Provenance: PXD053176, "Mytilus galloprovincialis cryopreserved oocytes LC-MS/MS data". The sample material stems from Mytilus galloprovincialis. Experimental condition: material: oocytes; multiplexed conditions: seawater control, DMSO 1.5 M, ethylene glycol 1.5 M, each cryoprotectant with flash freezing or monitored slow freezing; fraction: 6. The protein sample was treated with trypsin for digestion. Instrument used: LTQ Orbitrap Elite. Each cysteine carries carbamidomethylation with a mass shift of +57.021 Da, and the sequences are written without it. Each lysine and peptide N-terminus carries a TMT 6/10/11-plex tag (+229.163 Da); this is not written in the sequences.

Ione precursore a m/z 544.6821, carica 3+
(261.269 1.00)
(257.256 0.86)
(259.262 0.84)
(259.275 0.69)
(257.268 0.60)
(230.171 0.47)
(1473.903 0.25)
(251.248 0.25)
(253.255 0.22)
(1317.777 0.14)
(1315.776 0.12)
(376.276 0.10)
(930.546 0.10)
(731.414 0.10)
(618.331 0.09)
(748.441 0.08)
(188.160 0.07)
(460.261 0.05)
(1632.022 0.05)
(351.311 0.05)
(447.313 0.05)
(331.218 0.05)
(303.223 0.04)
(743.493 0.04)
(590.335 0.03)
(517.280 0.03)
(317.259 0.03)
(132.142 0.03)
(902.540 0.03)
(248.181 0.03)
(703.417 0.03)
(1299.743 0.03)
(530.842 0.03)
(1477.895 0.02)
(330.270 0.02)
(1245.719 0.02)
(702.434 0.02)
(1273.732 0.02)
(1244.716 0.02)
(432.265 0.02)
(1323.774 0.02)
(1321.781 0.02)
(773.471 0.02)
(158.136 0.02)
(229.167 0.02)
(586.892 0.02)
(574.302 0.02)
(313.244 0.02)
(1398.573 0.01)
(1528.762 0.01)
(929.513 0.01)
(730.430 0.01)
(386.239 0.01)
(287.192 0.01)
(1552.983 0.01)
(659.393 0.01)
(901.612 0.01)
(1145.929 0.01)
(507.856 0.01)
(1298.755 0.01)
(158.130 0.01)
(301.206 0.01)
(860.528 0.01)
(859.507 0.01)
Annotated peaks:
mz,ion
230.171,tag ion
303.223,a_1
331.218,b_1
376.276,y_1
432.265,a_2
447.313,y_2
460.261,b_2
507.856,y_5^2+
517.280,b_3
586.892,y_7^2+
590.335,a_4
618.331,b_4
703.417,a_5
731.414,b_5
1632.022,precursor
Peptide candidates:
1. TEGTLKPAK | 90%
Molecular formula: C65[13C]12H133N14[15N]3O20
Calculated monoisotopic mass: 1631.0226 Da
Precursor error: +1.1 ppm
Share of listed intensity explained: 16%
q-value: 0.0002
Taxon: Mytilus galloprovincialis
Measured neutral mass: 1631.024 Da